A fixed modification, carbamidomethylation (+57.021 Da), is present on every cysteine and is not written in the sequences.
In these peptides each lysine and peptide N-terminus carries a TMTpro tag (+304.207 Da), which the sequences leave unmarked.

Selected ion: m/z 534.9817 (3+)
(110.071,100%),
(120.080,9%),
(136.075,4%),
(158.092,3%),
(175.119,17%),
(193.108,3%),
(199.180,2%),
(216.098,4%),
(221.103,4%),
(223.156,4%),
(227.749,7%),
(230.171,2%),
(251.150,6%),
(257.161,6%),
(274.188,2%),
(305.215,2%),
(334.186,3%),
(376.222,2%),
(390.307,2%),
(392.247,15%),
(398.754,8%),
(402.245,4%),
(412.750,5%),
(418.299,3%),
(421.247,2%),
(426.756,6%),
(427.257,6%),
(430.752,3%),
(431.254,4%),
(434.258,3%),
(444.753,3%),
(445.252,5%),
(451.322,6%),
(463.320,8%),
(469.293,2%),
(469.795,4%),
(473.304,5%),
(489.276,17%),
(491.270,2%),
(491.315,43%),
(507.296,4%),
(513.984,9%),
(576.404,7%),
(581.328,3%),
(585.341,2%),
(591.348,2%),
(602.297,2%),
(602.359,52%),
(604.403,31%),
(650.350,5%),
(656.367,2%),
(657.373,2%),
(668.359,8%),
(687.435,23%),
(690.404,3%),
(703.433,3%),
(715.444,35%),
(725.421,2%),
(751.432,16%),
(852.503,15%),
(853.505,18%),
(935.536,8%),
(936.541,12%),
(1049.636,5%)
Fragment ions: [(110.071, "immonium H"), (158.092, "y1-NH3"), (175.119, "y1"), (216.098, "SQ internal"), (223.156, "HL-CO internal"), (251.150, "HL internal"), (257.161, "y2-NH3"), (274.188, "y2"), (305.215, "cleaved tag"), (392.247, "b1"), (402.245, "y3"), (426.756, "y7++"), (427.257, "y7++ isotope"), (444.753, "b5++"), (463.320, "a2"), (473.304, "b2-H2O"), (489.276, "y4"), (491.270, "y8-H2O++"), (491.315, "b2"), (576.404, "a3"), (585.341, "y5-NH3"), (602.359, "y5"), (604.403, "b3"), (656.367, "b9-H2O++"), (687.435, "b4-CH4SO"), (715.444, "y6"), (751.432, "b4"), (852.503, "y7"), (935.536, "y8-CH4SO")]
Match: SVIM[Oxidation]HLLSQVR, almost certain, 99%
Modified residues: oxidation on M4 | Error: -0.9 ppm | Protein: Oxysterol-binding protein-related protein 9 (OSBPL9, Q96SU4) | Position in protein: 373-383 | Protein's organism: Homo sapiens | Residues whose order the peaks leave open: none

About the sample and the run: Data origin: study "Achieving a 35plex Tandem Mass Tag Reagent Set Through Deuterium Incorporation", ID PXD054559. Sampled organism(s): Homo sapiens. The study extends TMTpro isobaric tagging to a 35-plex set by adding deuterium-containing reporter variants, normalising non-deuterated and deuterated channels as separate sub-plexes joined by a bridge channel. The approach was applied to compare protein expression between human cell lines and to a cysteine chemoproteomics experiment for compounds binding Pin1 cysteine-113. Recorded for this sample: material: cells. The proteins underwent trypsin digestion. Fragmentation was carried out by HCD.